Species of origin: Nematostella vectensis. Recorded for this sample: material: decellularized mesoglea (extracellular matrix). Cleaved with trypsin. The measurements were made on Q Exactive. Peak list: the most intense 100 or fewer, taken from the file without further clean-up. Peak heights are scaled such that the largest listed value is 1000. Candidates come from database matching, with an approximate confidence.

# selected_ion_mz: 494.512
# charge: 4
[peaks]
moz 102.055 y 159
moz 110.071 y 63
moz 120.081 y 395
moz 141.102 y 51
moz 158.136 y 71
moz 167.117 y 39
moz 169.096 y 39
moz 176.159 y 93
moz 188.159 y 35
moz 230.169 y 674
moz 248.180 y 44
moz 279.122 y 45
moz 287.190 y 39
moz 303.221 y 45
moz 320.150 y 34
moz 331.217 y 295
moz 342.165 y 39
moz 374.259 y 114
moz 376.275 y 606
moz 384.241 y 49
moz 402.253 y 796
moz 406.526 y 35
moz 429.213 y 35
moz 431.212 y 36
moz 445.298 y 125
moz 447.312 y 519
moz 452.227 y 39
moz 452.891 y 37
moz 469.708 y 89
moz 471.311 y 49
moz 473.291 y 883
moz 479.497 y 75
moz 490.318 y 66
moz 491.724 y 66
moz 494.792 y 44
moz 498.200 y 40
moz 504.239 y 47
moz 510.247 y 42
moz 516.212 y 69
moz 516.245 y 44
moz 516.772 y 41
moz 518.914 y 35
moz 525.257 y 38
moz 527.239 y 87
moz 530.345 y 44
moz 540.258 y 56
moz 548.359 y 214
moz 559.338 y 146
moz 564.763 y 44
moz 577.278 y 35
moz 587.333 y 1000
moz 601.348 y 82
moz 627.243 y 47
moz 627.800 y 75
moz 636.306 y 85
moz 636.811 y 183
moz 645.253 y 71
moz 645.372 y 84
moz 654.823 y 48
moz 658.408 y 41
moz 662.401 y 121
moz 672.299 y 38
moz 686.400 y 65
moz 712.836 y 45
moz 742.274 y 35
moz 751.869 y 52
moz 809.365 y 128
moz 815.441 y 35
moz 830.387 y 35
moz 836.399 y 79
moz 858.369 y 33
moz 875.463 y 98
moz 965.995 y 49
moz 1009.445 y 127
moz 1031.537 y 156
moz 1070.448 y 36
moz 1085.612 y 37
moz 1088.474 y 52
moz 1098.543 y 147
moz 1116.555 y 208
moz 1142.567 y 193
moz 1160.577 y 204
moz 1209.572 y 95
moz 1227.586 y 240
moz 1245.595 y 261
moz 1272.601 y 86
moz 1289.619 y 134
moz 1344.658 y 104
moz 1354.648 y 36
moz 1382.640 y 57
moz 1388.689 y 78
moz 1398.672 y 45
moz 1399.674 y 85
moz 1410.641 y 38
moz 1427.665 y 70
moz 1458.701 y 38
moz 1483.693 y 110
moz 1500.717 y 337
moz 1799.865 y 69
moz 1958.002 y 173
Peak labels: {"102.055": "imm E", "120.081": "imm F", "230.169": "tag ion", "303.221": "a1", "331.217": "b1", "374.259": "a2", "376.275": "y1", "384.241": "b2-H2O", "402.253": "b2", "445.298": "a3", "447.312": "y2", "473.291": "b3", "530.345": "y3-H2O", "548.359": "y3", "559.338": "a4", "587.333": "b4", "636.306": "y9-H2O 2+", "636.811": "y9-NH3 2+", "645.372": "y4-NH3", "658.408": "a5", "662.401": "y4", "686.400": "b5", "751.869": "y11 2+", "815.441": "b6", "1142.567": "y8-H2O", "1160.577": "y8", "1272.601": "y9-NH3", "1289.619": "y9", "1388.689": "y10", "1399.674": "a11", "1410.641": "b11-NH3", "1427.665": "b11"}
Sequences that fit:
1. (+229.16)-TAANVEEAFINTAK(+229.16), carrying a potassium ion in place of a proton (+37.956 Da) at an undetermined site (high, 90%)
Protein: Ras-related protein Rab-2 (NEMVEDRAFT_v1g189983, A7SHU3)
Residues: 152-165
Organism: Nematostella vectensis
Neutral mass: 1974.019 Da